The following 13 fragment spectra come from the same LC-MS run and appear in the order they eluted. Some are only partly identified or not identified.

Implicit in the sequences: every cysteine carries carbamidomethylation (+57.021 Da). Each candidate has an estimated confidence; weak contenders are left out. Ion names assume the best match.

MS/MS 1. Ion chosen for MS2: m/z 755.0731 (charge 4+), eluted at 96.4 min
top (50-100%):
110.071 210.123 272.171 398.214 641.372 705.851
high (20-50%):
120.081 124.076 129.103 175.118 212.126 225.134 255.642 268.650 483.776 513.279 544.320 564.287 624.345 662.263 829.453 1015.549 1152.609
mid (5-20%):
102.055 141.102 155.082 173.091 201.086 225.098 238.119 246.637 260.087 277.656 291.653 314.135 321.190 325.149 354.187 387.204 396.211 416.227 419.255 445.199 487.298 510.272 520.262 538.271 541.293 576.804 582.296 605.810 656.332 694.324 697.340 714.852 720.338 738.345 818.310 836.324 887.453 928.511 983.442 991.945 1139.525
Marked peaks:
y4: 487.298
y5: 544.320
y6: 641.372
y6++: 321.190
y8: 829.453
y9: 928.511
y10: 1015.549
y11: 1152.609
y11++: 576.804
y19++: 991.945
b4: 416.227
b5: 513.279
y1-H2O: 129.103
y6-NH3: 624.345
y19-NH3++: 983.442
b4-H2O: 398.214
b6-H3PO4: 582.296
b6-H2O: 662.263
b6-H3PO4++: 291.653
b8-H3PO4: 836.324
internal PG: 155.082
internal AT: 173.091
internal HS: 225.098
internal SGD: 260.087
immonium H: 110.071
immonium F: 120.081
Best candidate: RATSPS[+79.9663]S[+79.9663]SVSGDFDDGHHSVSTPGPSRK at M+2
Assignment confidence: 25%
Also possible: RATSPS[+79.9663]SS[+79.9663]VSGDFDDGHHSVSTPGPSRK at M+2, 15%; RATS[+79.9663]PSS[+79.9663]SVSGDFDDGHHSVSTPGPSRK at M+2, 15%; RATS[+79.9663]PSSS[+79.9663]VSGDFDDGHHSVSTPGPSRK at M+2, 10%

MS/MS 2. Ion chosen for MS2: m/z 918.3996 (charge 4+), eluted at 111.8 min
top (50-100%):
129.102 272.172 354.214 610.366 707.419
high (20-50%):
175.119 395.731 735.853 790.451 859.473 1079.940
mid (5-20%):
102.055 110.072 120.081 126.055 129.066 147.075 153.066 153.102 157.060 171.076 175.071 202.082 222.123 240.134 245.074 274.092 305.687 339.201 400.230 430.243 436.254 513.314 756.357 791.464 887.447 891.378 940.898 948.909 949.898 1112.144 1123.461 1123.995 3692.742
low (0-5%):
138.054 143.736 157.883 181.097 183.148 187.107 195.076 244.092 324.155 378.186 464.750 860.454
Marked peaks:
y1: 175.119
y2: 272.172
y3: 400.230
y4: 513.314
y5: 610.366
y5++: 305.687
y6: 707.419
y6++: 354.214
b18++: 948.909
y7-H3PO4: 790.451
y7-H3PO4++: 395.731
b3-NH3: 339.201
internal SS-CO: 147.075
internal SS-H2O: 157.060
internal SS: 175.071
internal NS: 202.082
internal NE: 244.092
internal ED: 245.074
internal PPLQ: 436.254
immonium E: 102.055
immonium F: 120.081
Best candidate: KLNSSSSSSSNSSNEREDFDSTSSSSST[+79.9663]PPLQPR at M+1
Assignment confidence: 85%
PTMs: phosphorylation on T28
Elemental formula: C142H230N45O67P

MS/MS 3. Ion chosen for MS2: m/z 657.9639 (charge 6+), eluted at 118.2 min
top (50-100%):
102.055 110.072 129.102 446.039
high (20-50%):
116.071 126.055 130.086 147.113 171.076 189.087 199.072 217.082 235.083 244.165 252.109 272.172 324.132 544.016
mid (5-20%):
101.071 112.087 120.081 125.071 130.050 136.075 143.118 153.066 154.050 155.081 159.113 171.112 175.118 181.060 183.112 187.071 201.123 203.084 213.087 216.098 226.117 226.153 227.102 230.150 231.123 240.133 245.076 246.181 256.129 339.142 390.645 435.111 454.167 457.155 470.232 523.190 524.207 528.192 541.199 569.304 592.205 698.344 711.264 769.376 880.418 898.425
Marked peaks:
y1: 147.113
y2: 246.181
y5: 569.304
y6: 698.344
y7: 769.376
y8: 898.425
b2: 252.109
b3: 339.142
b4: 454.167
b5: 541.199
y1-H2O: 129.102
y1-NH3: 130.086
y8-H2O: 880.418
b2-NH3: 235.083
b5-H2O: 523.190
b7-H2O: 711.264
internal EGH: 324.132
internal PDED: 457.155
internal PDEDA: 528.192
immonium E: 102.055
immonium H: 110.072
Best candidate: NHSDSSTSESEVSSVS[+79.9663]PLKNKHPDEDAVEAEGHEVK at M+1
Assignment confidence: 25%
Also possible: NHSDSSTSES[+79.9663]EVSSVSPLKNKHPDEDAVEAEGHEVK at M+1, 15%; NHSDSS[+79.9663]TSESEVSSVSPLKNKHPDEDAVEAEGHEVK at M+1, 15%; NHSDSSTS[+79.9663]ESEVSSVSPLKNKHPDEDAVEAEGHEVK at M+1, 15%

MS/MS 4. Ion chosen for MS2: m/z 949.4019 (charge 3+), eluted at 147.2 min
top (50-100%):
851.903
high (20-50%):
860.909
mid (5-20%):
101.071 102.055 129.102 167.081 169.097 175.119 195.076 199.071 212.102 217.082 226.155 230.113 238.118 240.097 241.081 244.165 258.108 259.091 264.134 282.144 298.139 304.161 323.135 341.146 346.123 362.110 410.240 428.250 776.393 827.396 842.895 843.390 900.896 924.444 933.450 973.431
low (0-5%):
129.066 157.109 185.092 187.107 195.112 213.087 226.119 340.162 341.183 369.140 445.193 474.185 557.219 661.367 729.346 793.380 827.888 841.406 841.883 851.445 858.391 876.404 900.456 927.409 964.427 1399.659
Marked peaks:
y2: 244.165
y4: 428.250
b2: 187.107
b4: 445.193
y1-H2O: 129.102
y2-H2O: 226.155
y4-H2O: 410.240
y20-H3PO4++: 973.431
b2-H2O: 169.097
b3-H2O: 298.139
immonium Q: 101.071
immonium E: 102.055
Best candidate: VSEEQTQPPS[+79.9663]PAGAGMSTAMGRS[+79.9663]PSPK at M+1
Assignment confidence: 25%
Also possible: VSEEQT[+79.9663]QPPSPAGAGMSTAMGRS[+79.9663]PSPK at M+1, 10%

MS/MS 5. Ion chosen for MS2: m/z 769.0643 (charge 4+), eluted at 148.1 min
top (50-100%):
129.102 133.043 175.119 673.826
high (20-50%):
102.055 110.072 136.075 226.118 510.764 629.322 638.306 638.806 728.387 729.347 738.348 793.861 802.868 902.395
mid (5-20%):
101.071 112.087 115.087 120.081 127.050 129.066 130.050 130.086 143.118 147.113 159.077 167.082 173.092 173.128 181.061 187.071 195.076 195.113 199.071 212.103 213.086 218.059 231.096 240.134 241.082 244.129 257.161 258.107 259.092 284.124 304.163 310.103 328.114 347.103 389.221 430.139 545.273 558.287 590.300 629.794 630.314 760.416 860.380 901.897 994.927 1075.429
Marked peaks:
y1: 175.119
y2: 304.163
y6++: 389.221
y9++: 510.764
b2: 257.161
b4++: 244.129
b5: 558.287
b6: 629.322
b7: 728.387
y4-NH3: 590.300
y6-NH3: 760.416
y10-H3PO4++: 545.273
y12-H3PO4++: 638.306
y13-H3PO4++: 673.826
y14-H3PO4++: 738.348
y15-H3PO4++: 802.868
y16-H3PO4++: 860.380
b2-NH3: 240.134
internal EAG: 258.107
internal CGE: 347.103
immonium Q: 101.071
immonium E: 102.055
immonium R-NH3: 112.087
immonium F: 120.081
immonium C(cam): 133.043
y12-H3PO4++ isotope: 638.806
Best candidate: KQETAAVCGET[+79.9663]DEEAGES[+79.9663]GGEGIFRER at M+1
Assignment confidence: 99%
PTMs: phosphorylation on T11 and phosphorylation on S18
Elemental formula: C117H188N36O55P2S

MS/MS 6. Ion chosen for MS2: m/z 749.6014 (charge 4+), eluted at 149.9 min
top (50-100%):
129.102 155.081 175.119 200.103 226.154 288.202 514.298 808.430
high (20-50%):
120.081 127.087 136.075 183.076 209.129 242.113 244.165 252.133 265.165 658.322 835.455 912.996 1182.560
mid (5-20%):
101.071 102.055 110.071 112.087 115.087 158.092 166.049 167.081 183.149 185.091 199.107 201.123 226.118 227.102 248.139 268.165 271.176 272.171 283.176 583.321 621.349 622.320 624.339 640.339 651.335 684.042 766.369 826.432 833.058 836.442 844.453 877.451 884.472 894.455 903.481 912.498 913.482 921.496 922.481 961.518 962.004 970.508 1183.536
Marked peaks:
y1: 175.119
y10: 1182.560
y15++: 877.451
b2: 200.103
y1-NH3: 158.092
b2-NH3: 183.076
immonium Q: 101.071
immonium R-NH3: 112.087
immonium Y: 136.075
Best candidate: AQLS[+79.9663]PGIYDDTSARRTPVSYQNTMSR at M+1
Assignment confidence: 40%
Also possible: AQLSPGIY[+79.9663]DDTSARRTPVSYQNTMSR at M+1, 15%

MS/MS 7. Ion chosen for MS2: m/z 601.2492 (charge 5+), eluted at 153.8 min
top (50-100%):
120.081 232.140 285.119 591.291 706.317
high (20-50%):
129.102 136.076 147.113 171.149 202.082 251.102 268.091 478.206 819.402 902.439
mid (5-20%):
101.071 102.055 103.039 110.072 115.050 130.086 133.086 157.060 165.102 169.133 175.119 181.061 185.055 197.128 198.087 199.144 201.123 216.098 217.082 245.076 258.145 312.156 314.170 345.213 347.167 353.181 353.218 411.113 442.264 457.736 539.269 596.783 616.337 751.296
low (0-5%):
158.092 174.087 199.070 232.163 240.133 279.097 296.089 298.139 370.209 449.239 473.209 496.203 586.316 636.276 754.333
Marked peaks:
y1: 147.113
y3: 345.213
y4: 442.264
y6: 586.316
y9++: 457.736
y10++: 539.269
y11++: 596.783
y14++: 754.333
b2: 199.144
b3: 314.170
y1-H2O: 129.102
y1-NH3: 130.086
a2: 171.149
internal GPPT: 353.181
immonium Q: 101.071
immonium E: 102.055
immonium F: 120.081
immonium Y: 136.076
Best candidate: VVDYSQFQES[+79.9663]DDADEDYGRDSGPPTK at M+2
Assignment confidence: 35%
Also possible: VVDYS[+79.9663]QFQESDDADEDYGRDSGPPTK at M+2, 30%; VVDY[+79.9663]SQFQESDDADEDYGRDSGPPTK at M+2, 20%

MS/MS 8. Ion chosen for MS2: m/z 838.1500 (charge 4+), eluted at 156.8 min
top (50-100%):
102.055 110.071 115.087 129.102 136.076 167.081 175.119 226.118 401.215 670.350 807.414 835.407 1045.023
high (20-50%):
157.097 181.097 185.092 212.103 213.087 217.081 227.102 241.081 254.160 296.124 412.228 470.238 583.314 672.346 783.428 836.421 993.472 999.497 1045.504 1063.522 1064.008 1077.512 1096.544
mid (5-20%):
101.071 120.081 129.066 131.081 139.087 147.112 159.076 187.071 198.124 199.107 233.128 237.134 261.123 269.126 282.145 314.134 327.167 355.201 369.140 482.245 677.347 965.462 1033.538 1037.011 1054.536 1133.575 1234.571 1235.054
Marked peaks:
y1: 175.119
y3: 401.215
b2: 159.076
b4: 412.228
b6: 672.346
b7: 835.407
b19++: 1077.512
y4-H3PO4: 470.238
y5-H3PO4: 583.314
y6-H3PO4: 670.350
y7-H3PO4: 783.428
y19-H3PO4++: 1045.023
a2: 131.081
a7: 807.414
internal PPS: 282.145
internal EPS-H2O: 296.124
internal EPS: 314.134
internal PQT: 327.167
internal PNNR: 482.245
immonium Q: 101.071
immonium E: 102.055
immonium Y: 136.076
Best candidate: ASPRPYYPQTPNNRPPSTEPSEISLS[+79.9663]PER at M+2
Assignment confidence: 90%
PTMs: phosphorylation on S26
Elemental formula: C142H220N41O51P

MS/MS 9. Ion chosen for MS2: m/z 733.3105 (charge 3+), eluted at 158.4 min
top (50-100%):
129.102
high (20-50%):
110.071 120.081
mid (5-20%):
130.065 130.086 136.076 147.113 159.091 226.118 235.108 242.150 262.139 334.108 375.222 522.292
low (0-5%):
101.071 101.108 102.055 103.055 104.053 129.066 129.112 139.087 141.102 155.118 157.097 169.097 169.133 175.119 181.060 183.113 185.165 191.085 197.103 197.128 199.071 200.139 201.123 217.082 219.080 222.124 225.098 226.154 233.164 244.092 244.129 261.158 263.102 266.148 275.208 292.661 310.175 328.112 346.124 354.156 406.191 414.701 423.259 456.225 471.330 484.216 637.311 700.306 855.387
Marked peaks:
y1: 147.113
y2: 262.139
y3: 375.222
y4: 522.292
y5: 637.311
y7: 855.387
b2: 200.139
y1-H2O: 129.102
y1-NH3: 130.086
y2-H2O: 244.129
b2-NH3: 183.113
b8-H3PO4++: 414.701
a1: 101.108
internal SEE-H2O: 328.112
internal SMD: 334.108
internal SEE: 346.124
immonium E: 102.055
immonium M: 104.053
immonium H: 110.071
immonium F: 120.081
Best candidate: KATSSHFS[+79.9663]ASEESMDFLDK at M+1
Assignment confidence: 40%
Also possible: KATSS[+79.9663]HFSASEESMDFLDK at M+1, 15%; KATS[+79.9663]SHFSASEESMDFLDK at M+1, 15%; KATSSHFSAS[+79.9663]EESMDFLDK at M+1, 10%

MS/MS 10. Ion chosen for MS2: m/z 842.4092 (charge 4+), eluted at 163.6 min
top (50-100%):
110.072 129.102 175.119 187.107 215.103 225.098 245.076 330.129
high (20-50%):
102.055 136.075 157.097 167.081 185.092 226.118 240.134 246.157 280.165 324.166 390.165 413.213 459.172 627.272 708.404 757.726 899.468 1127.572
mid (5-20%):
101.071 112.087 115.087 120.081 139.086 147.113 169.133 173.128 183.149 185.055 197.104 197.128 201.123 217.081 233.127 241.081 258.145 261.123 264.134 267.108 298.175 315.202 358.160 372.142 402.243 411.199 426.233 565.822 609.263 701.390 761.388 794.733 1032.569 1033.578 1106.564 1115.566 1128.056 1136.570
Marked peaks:
y1: 175.119
y3: 402.243
y13++: 761.388
b2: 215.103
b3: 330.129
b4: 459.172
a2: 187.107
internal LPS-H2O: 280.165
internal LPS: 298.175
internal DEL: 358.160
internal PSLQ: 426.233
immonium Q: 101.071
immonium E: 102.055
immonium H: 110.072
immonium R-NH3: 112.087
Best candidate: DVDELPSLQPSVGS[+79.9663]PSRPSSSRLPEHEINR at M+1
Assignment confidence: 25%
Also possible: DVDELPS[+79.9663]LQPSVGSPSRPSSSRLPEHEINR at M+1, 15%; DVDELPSLQPS[+79.9663]VGSPSRPSSSRLPEHEINR at M+1, 10%

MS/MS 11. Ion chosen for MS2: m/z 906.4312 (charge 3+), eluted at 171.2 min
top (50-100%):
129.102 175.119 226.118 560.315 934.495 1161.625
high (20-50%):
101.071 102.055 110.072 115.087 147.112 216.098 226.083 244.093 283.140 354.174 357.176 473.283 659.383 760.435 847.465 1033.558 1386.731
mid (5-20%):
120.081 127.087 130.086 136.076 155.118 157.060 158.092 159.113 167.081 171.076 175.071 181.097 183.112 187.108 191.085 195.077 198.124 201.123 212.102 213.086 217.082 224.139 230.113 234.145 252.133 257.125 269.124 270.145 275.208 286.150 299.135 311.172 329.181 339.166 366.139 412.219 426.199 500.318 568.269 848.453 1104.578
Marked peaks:
y1: 175.119
y4: 473.283
y5: 560.315
y6: 659.383
y7: 760.435
y8: 847.465
y9: 934.495
y10: 1033.558
y12: 1161.625
y14: 1386.731
b2: 175.071
y1-NH3: 158.092
y2-NH3: 286.150
b2-H2O: 157.060
b3-H2O: 244.093
b4-H2O: 357.176
internal AAN: 257.125
internal PQG: 283.140
internal PQGA: 354.174
immonium Q: 101.071
Best candidate: SSSLS[+79.9663]AANTSQTNPQGAVSSTVSGLQR at M+2
Assignment confidence: 25%
Also possible: SSS[+79.9663]LSAANTSQTNPQGAVSSTVSGLQR at M+2, 25%; SSSLSAANTS[+79.9663]QTNPQGAVSSTVSGLQR at M+2, 10%; SS[+79.9663]SLSAANTSQTNPQGAVSSTVSGLQR at M+2, 5%

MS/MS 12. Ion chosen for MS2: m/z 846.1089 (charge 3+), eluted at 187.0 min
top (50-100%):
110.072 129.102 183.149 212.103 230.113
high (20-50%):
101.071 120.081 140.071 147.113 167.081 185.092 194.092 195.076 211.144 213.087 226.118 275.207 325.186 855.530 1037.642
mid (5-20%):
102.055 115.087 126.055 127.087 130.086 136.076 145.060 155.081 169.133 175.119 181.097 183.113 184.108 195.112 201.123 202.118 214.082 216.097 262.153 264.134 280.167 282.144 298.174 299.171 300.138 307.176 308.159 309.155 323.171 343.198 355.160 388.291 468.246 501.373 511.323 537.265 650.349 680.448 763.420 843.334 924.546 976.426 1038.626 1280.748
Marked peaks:
y1: 147.113
y2: 275.207
y3: 388.291
y4: 501.373
y7: 855.530
b2: 230.113
b3: 343.198
y1-H2O: 129.102
y1-NH3: 130.086
y8-H3PO4: 924.546
y9-H3PO4: 1037.642
y12-H3PO4: 1280.748
b2-H2O: 212.103
b2-NH3: 213.087
b3-H2O: 325.186
a1: 101.071
a2: 202.118
internal PIS-H2O: 280.167
internal PIS: 298.174
internal PQE: 355.160
internal PQEL: 468.246
immonium E: 102.055
Best candidate: QTLPISGSQTGSSGVIS[+79.9663]PQELLKK at M+1
Assignment confidence: 90%
PTMs: phosphorylation on S17
Elemental formula: C106H184N29O40P

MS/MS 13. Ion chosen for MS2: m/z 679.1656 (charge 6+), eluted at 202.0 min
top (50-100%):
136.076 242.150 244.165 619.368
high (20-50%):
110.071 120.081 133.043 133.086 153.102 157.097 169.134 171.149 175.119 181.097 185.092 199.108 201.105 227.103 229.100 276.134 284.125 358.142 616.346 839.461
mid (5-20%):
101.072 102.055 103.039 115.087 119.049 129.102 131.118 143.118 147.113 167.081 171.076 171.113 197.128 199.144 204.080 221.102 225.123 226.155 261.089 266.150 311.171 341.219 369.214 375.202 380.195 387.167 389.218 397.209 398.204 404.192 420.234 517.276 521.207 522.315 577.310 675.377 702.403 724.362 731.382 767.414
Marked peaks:
y1: 175.119
y4: 522.315
y5: 619.368
y12++: 724.362
b2: 242.150
b3: 389.218
b4: 517.276
b5: 616.346
y6-H3PO4: 702.403
y7-H3PO4: 839.461
y7-H3PO4++: 420.234
y10-H3PO4++: 577.310
y12-H3PO4++: 675.377
y14-H3PO4++: 767.414
b2-NH3: 225.123
internal PEG: 284.125
internal PVN: 311.171
internal PME: 358.142
internal FQV: 375.202
internal PEGL: 397.209
internal SPVN: 398.204
internal QFQ: 404.192
internal PMEY: 521.207
immonium Q: 101.072
immonium E: 102.055
immonium H: 110.071
immonium F: 120.081
immonium C(cam): 133.043
immonium Y: 136.076
Best candidate: LQFQVPEGLCASSPTLTSPMEYPSPVNSLHT[+79.9663]PPLHR at M+2
Assignment confidence: 90%
PTMs: phosphorylation on T31
Elemental formula: C177H276N47O57PS2

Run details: The sample material stems from Homo sapiens. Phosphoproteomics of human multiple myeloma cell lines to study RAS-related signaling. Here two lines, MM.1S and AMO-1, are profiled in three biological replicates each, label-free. Proteolytic enzyme: trypsin. Measured on Q Exactive Plus (HCD).